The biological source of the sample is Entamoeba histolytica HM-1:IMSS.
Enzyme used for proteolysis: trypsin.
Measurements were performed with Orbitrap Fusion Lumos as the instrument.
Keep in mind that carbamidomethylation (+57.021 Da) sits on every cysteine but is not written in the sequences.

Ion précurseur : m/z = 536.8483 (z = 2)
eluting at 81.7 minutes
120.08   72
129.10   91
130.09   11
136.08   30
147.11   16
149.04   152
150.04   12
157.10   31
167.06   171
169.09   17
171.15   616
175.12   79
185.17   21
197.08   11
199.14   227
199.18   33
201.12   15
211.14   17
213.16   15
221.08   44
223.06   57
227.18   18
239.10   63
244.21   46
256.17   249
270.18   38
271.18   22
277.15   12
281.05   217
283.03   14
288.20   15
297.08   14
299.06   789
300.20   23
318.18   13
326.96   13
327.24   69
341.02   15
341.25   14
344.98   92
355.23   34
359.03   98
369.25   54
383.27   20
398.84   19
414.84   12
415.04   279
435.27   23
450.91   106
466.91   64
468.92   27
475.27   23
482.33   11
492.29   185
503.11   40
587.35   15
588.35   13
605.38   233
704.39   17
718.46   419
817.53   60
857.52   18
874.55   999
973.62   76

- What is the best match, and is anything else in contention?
  VVGVLLGFIR
ID confidence: 0.99
Close rivals: none in contention

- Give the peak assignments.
  120.08 [imm F], 129.10 [internal VG-CO], 157.10 [internal VG], 171.15 [a2], 175.12 [y1], 185.17 [internal VL-CO], 199.14 [b2], 199.18 [internal LL-CO], 213.16 [internal VL], 227.18 [internal LL], 256.17 [b3], 270.18 [internal GVL], 271.18 [y2-NH3], 288.20 [y2], 318.18 [internal LGF], 327.24 [a4], 355.23 [b4], 369.25 [internal VGVL], 383.27 [internal GVLL], 435.27 [y3], 475.27 [y4-NH3], 492.29 [y4], 588.35 [y5-NH3], 605.38 [y5], 718.46 [y6], 817.53 [y7], 857.52 [y8-NH3], 874.55 [y8], 973.62 [y9]

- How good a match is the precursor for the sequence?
  The m/z calculates to 536.8475, so the error is +1.5 ppm.